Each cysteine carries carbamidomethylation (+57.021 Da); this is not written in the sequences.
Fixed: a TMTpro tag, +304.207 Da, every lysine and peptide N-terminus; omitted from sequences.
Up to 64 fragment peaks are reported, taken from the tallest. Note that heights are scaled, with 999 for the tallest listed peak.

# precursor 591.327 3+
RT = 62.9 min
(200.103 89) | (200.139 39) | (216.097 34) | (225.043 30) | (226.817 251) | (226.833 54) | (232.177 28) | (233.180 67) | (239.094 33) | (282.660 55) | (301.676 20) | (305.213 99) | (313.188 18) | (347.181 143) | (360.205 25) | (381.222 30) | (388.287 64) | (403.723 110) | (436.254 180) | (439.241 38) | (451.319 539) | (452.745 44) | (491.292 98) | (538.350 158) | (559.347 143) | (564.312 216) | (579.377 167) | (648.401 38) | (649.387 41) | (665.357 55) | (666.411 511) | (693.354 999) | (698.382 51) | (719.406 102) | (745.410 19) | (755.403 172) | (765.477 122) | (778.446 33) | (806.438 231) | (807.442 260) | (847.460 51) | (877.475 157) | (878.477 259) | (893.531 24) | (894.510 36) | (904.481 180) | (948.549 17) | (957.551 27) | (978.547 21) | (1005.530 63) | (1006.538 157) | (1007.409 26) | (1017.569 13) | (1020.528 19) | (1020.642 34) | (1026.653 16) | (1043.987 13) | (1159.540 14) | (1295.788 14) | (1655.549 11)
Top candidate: WVEQGIGCSK, probability 0.99
Modifications: only the fixed ones
Matched intensity: 22%
Backbone bonds with an ion: 8 of 9
Ions assigned:
451.32: y(1)
904.48: b(5)
755.40: y(4)
538.35: y(2)
719.41: b(3)
305.21: intact tag
491.29: b(1)
698.38: y(3)
847.46: b(4)
1017.57: b(6)

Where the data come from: Protease: trypsin. Mass spectrometer used: Orbitrap Fusion Lumos.